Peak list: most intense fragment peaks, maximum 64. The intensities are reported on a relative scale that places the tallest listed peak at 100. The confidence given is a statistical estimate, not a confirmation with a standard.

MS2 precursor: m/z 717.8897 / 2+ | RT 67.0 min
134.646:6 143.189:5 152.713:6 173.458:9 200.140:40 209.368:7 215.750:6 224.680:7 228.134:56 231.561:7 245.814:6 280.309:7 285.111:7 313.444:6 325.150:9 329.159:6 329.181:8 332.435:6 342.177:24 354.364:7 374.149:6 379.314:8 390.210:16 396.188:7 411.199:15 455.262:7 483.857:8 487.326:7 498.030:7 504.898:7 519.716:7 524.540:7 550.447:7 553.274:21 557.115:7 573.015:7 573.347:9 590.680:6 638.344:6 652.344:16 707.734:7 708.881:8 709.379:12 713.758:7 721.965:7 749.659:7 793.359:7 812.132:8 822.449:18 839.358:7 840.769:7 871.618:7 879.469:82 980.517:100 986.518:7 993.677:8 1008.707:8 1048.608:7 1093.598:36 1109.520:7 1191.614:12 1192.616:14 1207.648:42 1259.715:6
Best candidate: NLNLTGGLVYSQR
Certainty: 99%
Modified residues: none
Formula: C62H103N19O20
Mass error: +1.5 ppm
Cleavages seen: 8 of 12
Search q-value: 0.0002
Source protein: Adenylosuccinate lyase (purB, A0A916KMD7)
Precursor neutral mass: 1433.765 Da
Order taken from the database: N1-L2, G7-L8, S11-R13
Peak assignments:
| m/z | ion |
|---|---|
| 200.140 | a_2 |
| 228.134 | b_2 |
| 325.150 | b_3-NH3 |
| 329.181 | NLT internal |
| 342.177 | b_3 |
| 390.210 | y_3 |
| 455.262 | b_4 |
| 553.274 | y_4 |
| 652.344 | y_5 |
| 708.881 | parent-H2O^2+ |
| 709.379 | parent-NH3^2+ |
| 822.449 | y_7 |
| 879.469 | y_8 |
| 980.517 | y_9 |
| 1093.598 | y_10 |
| 1207.648 | y_11 |

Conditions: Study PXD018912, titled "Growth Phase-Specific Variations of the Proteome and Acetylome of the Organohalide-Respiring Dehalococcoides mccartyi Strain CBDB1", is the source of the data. Source species: Dehalococcoides mccartyi CBDB1. Urea lysis with freeze/thaw and sonication, DTT/IAA, trypsin digestion, C18 desalting; acetyl-lysine peptides enriched with PTMScan antibody beads; nanoLC C18 100 min gradient, Orbitrap Fusion or Q Exactive HF, HCD data-dependent acquisition. Sample conditions: strain: CBDB1; material: cells; medium: carbonate-buffered synthetic medium with acetate, hydrogen and 1,2,3-trichlorobenzene. Digestion of the proteins employed trypsin.